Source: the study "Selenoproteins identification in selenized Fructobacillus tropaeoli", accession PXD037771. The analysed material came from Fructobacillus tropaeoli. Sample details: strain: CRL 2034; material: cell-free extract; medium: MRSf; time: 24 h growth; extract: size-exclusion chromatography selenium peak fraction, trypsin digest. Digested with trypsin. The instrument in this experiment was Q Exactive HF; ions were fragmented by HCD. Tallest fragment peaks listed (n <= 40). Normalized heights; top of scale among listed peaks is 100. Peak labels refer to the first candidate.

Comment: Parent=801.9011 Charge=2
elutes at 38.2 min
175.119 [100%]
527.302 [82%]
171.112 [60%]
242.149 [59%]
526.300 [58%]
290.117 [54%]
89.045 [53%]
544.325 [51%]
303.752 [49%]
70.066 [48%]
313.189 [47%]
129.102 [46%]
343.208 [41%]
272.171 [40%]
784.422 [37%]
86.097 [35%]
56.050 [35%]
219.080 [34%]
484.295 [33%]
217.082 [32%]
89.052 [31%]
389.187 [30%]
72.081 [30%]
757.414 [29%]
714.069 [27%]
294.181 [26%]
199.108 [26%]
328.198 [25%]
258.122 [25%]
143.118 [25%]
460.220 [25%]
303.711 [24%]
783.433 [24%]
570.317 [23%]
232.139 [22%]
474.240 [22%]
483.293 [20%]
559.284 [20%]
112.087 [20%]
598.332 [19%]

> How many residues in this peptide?
Its length is 15 residues.

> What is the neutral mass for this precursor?
Take the m/z, subtract 1.00728, multiply what remains by 2, and you get 1601.788 Da.

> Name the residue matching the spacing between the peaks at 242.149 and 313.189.
A gap of 71.040 fits alanine (A), residue mass 71.037.

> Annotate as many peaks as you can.
175.119 y1 +R; 272.171 y2 +P; 343.208 y3 +A; 559.284 y5 +TD; 171.112 b2 +AV; 242.149 b3 +A; 313.189 b4 +A; 460.220 b5 +M(ox); 143.118 a2; 290.117 AAM(ox) internal; 389.187 M(ox)LQ internal; 70.066 P immonium; 72.081 V immonium; 86.097 L/I immonium; 112.087 R-NH3 immonium

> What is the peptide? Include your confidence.
AVAAM(ox)LQPVM(ox)TDAPR 99%

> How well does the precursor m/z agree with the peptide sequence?
Calc. m/z 801.9026, error -1.8 ppm.